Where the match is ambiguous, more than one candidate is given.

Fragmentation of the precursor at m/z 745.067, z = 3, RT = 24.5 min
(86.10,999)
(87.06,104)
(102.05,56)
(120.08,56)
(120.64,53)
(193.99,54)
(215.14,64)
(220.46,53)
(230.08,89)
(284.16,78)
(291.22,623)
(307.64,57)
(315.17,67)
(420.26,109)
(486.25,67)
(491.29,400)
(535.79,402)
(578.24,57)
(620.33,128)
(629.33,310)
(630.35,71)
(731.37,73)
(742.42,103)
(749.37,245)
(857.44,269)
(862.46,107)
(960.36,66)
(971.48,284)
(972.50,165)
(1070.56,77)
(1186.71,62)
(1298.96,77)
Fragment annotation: y1 +K[+144.1021] = 291.22 | y2 +E = 420.26 | y3 +A = 491.29 | y4 +E = 620.33 | y5 +E = 749.37 | y6 +L = 862.46 | b4 = 629.33 | b5 +L = 742.42 | b6 +D = 857.44 | b7 +N = 971.48 | b8 +V = 1070.56 | y5-H2O = 731.37 | int. TL = 215.14 | L/I immonium = 86.10 | N immonium = 87.06 | E immonium = 102.05
Putative IDs: {"[+144.1021]-LQNELDNVSTLLEEAEK[+144.1021]": "high, 99%"}
Elemental formula: C90[13C]6H161N23[15N]2O35
Theoretical neutral mass: 2232.1729 Da
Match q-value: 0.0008
Observed mass: 2232.179 Da

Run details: Recorded for this sample: organism: Helicobacter pylori. Cleaved with trypsin.